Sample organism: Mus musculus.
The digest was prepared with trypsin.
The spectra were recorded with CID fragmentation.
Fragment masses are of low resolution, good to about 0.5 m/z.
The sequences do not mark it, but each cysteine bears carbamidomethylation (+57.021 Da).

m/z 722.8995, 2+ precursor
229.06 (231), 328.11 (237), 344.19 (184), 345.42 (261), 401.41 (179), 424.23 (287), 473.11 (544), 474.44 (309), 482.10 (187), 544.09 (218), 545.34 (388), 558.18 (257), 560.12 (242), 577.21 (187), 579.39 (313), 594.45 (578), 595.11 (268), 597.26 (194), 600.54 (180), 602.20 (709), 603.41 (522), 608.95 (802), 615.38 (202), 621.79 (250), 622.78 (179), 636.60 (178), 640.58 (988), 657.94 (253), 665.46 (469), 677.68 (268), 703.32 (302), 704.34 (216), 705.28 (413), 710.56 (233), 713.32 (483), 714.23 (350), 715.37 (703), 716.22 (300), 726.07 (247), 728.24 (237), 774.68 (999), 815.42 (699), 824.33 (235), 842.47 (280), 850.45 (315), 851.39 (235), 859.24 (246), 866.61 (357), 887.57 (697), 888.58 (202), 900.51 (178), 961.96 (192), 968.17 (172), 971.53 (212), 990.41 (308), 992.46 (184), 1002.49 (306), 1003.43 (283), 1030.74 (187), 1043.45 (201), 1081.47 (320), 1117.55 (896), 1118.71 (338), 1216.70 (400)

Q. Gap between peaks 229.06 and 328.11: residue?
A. Subtraction gives 99.05, which matches the residue mass of valine (V) (99.07).

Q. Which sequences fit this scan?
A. DLVDDLK(+6)SELTGK(+6) [almost certain]

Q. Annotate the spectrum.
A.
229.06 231 b2
328.11 237 b3
344.19 184 ?
345.42 261 ?
401.41 179 ?
424.23 287 y4
473.11 544 ?
474.44 309 ?
482.10 187 ?
544.09 218 ?
545.34 388 ?
558.18 257 b5
560.12 242 ?
577.21 187 ?
579.39 313 ?
594.45 578 ?
595.11 268 ?
597.26 194 ?
600.54 180 ?
602.20 709 ?
603.41 522 ?
608.95 802 y11(2+)
615.38 202 ?
621.79 250 ?
622.78 179 ?
636.60 178 ?
640.58 988 y6
657.94 253 ?
665.46 469 y12(2+)
677.68 268 ?
703.32 302 ?
704.34 216 ?
705.28 413 ?
710.56 233 ?
713.32 483 ?
714.23 350 ?
715.37 703 ?
716.22 300 ?
726.07 247 ?
728.24 237 ?
774.68 999 y7
815.42 699 ?
824.33 235 ?
842.47 280 ?
850.45 315 ?
851.39 235 ?
859.24 246 ?
866.61 357 ?
887.57 697 y8
888.58 202 y8 isotope
900.51 178 ?
961.96 192 ?
968.17 172 ?
971.53 212 ?
990.41 308 ?
992.46 184 ?
1002.49 306 y9
1003.43 283 ?
1030.74 187 ?
1043.45 201 ?
1081.47 320 ?
1117.55 896 y10
1118.71 338 y10 isotope
1216.70 400 y11

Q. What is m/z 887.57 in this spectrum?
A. m/z 887.57 is due to y8, that is, the last 8 residues (LKSELTGK), charge 1+.

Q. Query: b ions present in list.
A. b2, b3 and b5.

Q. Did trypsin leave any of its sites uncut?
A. No, none.

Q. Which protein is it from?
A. Annexin A5 (Anxa5, P48036), residues 62 to 74.